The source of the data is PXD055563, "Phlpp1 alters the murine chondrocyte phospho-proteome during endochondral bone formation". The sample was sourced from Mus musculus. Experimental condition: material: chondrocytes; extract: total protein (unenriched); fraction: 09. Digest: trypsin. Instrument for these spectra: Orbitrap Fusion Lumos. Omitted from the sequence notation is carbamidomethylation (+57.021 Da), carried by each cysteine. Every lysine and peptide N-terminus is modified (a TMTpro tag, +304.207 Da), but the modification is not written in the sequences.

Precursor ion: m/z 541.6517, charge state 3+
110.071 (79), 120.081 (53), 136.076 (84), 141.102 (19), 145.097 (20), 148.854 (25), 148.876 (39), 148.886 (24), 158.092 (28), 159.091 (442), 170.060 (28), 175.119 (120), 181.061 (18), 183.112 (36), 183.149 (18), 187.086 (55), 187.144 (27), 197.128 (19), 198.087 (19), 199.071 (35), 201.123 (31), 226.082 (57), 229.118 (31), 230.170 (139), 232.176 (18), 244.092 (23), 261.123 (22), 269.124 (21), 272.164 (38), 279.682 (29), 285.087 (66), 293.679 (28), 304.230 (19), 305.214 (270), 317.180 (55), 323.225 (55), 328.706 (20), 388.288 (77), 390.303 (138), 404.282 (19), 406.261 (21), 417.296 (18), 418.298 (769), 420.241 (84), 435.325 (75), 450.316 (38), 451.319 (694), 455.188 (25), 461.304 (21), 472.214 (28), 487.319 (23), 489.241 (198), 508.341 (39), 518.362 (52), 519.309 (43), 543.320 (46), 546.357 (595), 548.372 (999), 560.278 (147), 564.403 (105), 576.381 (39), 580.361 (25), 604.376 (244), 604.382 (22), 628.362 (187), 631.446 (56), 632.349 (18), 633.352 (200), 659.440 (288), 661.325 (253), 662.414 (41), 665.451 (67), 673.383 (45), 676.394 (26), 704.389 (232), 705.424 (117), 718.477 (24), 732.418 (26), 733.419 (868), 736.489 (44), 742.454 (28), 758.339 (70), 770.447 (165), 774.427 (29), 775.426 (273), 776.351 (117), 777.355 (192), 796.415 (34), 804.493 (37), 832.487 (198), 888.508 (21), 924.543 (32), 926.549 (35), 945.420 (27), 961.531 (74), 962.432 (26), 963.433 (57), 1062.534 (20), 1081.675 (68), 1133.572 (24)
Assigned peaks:
imm(W)	159.091
internal EV-CO	201.123
internal EN-H2O	226.082
internal EV	229.118
internal EN	244.092
tag ion	305.214
a(1)	390.303
b(1)	418.298
y(1)	451.319
y(2)	548.372
a(2)	576.381
b(2)	604.376
y(3)	662.414
a(3)	705.424
b(3)	733.419
y(4)-NH3	774.427
a(4)	804.493
b(4)	832.487
b(5)	961.531
Proposed sequence: LWEVENPK
ID confidence: very high
Other candidates: nothing close
PTMs: only the fixed ones
Formula: C63[13C]14H121N13[15N]4O20
Mass error: +0.5 ppm
Matched intensity: 48%
Cleavages seen: 7 of 7
Protein's organism: Mus musculus
Observed mass: 1621.933 Da
Order not fixed by the main ion series: none
Probable second peptide in the scan: LQIWDTAGQER [z=3] - y(1) 175.119, y(4) 489.241, b(2) 546.357, y(5) 560.278, b(3) 659.440, y(6) 661.325, y(7) 776.351, y(8) 962.432